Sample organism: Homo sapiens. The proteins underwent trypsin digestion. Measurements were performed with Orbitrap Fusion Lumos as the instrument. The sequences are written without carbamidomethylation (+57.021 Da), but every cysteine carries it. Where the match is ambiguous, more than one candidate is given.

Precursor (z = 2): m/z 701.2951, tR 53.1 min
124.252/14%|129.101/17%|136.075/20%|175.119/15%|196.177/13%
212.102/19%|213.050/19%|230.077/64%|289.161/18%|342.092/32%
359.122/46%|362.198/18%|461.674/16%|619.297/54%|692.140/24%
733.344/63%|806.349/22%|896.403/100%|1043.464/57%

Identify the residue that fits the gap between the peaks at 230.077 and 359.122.
The difference is 129.045, which corresponds to glutamate (E), residue mass 129.043.

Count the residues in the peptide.
Number of residues: 11.

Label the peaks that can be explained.
* 175.119 = y1 +R
* 289.161 = y2 +N
* 619.297 = y5 +GLC
* 733.344 = y6 +N
* 896.403 = y7 +Y
* 1043.464 = y8 +F
* 230.077 = b2 +DN
* 359.122 = b3 +E
* 213.050 = b2-NH3
* 342.092 = b3-NH3
* 136.075 = Imm-Y

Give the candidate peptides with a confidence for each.
* DNEFYNGLCNR, high, 99%

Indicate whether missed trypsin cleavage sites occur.
No missed sites.